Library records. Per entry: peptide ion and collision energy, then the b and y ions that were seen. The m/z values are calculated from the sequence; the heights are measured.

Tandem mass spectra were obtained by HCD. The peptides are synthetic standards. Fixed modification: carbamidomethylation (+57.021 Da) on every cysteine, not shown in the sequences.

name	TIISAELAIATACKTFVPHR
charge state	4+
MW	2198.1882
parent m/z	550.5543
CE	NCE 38
M/Z RelativeIntensity assignment
175.119 55 y_1
205.119 4 y_3++
215.139 57 b_2
312.178 4 y_2
409.231 100 y_3
508.299 19 y_4
522.774 12 y_8++
558.293 8 y_9++
608.816 16 y_10++
615.335 13 b_6
644.335 26 y_11++
655.367 29 y_5
700.877 17 y_12++
728.419 5 b_7
736.396 17 y_13++
756.415 64 y_6
792.938 4 y_14++
857.459 3 y_15++
884.510 26 y_7
1044.541 21 y_8
1115.578 15 y_9
1216.625 15 y_10
1287.663 17 y_11
1400.747 8 y_12
$$$$

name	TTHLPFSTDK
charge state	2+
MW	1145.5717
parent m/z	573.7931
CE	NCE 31
M/Z RelativeIntensity assignment
147.113 10 y_1
203.103 3 b_2
262.140 7 y_2
340.162 42 b_3
363.187 5 y_3
450.219 10 y_4
453.246 14 b_4
472.745 42 y_8++
523.269 7 y_9++
597.288 4 y_5
694.341 100 y_6
807.425 31 y_7
944.484 10 y_8
$$$$

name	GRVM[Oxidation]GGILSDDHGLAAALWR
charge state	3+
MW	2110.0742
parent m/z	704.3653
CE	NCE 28
M/Z RelativeIntensity assignment
175.119 17 y_1
214.130 2 b_2
361.198 7 y_2
460.234 6 b_4
474.282 7 y_3
497.783 50 y_9++
545.319 17 y_4
555.296 41 y_10++
574.277 3 b_6
612.810 4 y_11++
616.357 35 y_5
627.798 42 b_12++
656.309 74 b_13++
687.394 77 y_6
712.851 55 b_14++
748.370 28 b_15++
783.888 16 b_16++
800.478 35 y_7
819.407 21 b_17++
826.431 7 y_16++
857.499 100 y_8
875.949 11 b_18++
887.477 3 b_9
899.949 3 y_17++
949.483 6 y_18++
968.989 4 b_19++
994.558 3 y_9
1002.504 24 b_10
1109.585 2 y_10
1117.531 33 b_11
$$$$

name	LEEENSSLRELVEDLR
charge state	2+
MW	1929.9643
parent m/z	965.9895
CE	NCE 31
M/Z RelativeIntensity assignment
175.119 10 y_1
243.134 3 b_2
288.203 100 y_2
372.177 1 b_3
403.230 6 y_3
501.219 1 b_4
532.273 2 y_4
631.341 2 y_5
658.862 1 y_11++
715.884 5 y_12++
744.425 3 y_6
780.405 5 y_13++
844.926 12 y_14++
873.468 3 y_7
1187.554 1 b_10
1399.706 1 b_12
1528.749 1 b_13
1643.776 17 b_14
$$$$

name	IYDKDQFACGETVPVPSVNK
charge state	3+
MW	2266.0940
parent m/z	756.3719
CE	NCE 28
M/Z RelativeIntensity assignment
147.113 4 y_1
261.156 4 y_2
272.658 2 y_5++
277.155 6 b_2
370.719 12 y_7++
392.182 2 b_3
420.253 2 y_8++
544.309 59 y_5
635.304 2 b_5
643.377 2 y_6
664.285 4 b_11++
714.809 6 b_12++
740.430 100 y_7
763.362 12 b_6
839.499 7 y_8
910.430 10 b_7
940.546 9 y_9
981.468 10 b_8
995.981 5 y_18++
1126.610 6 y_11
1286.641 3 y_12
1327.562 3 b_11
1428.610 4 b_12
1527.678 2 b_13
$$$$

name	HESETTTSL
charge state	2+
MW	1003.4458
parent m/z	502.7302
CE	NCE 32
M/Z RelativeIntensity assignment
110.071 26 imm H
132.102 60 y_1
219.134 100 y_2
267.109 57 b_2
292.619 3 b_5++
320.182 5 y_3
354.141 12 b_3
437.183 3 b_8++
483.183 37 b_4
584.231 38 b_5
685.279 27 b_6
786.326 14 b_7
873.358 10 b_8
$$$$

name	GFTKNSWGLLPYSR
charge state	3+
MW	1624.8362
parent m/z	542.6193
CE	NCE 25
M/Z RelativeIntensity assignment
175.119 1 y_1
205.097 2 b_2
261.637 22 y_4++
262.151 1 y_2
306.145 1 b_3
318.179 6 y_5++
411.201 1 b_7++
425.214 4 y_3
434.240 1 b_4
439.711 2 b_8++
496.253 4 b_9++
522.267 100 y_4
539.788 1 y_9++
552.795 1 b_10++
635.351 13 y_5
660.857 1 y_11++
682.854 1 b_12++
711.380 5 y_12++
748.435 2 y_6
805.457 7 y_7
821.394 2 b_7
878.416 15 b_8
991.500 23 b_9
1104.584 3 b_10
1192.611 1 y_10
$$$$

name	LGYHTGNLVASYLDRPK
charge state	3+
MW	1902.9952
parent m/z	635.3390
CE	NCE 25
M/Z RelativeIntensity assignment
147.113 8 y_1
171.113 100 b_2
244.166 9 y_2
396.224 10 y_6++
400.267 5 y_3
439.740 12 y_7++
475.259 8 y_8++
478.253 7 b_9++
513.772 6 b_10++
515.294 10 y_4
628.378 15 y_5
666.867 6 y_12++
717.391 10 y_13++
743.347 5 b_7
785.920 5 y_14++
791.441 8 y_6
867.452 4 y_15++
878.473 22 y_7
949.510 26 y_8
955.500 9 b_9
1026.537 5 b_10
$$$$

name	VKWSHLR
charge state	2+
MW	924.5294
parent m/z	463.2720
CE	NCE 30
M/Z RelativeIntensity assignment
175.119 6 y_1
228.171 11 b_2
288.203 3 y_2
349.690 5 y_5++
413.738 27 y_6++
414.250 15 b_3
425.262 4 y_3
501.282 1 b_4
512.294 23 y_4
638.341 2 b_5
698.373 100 y_5
751.425 1 b_6
826.468 4 y_6
$$$$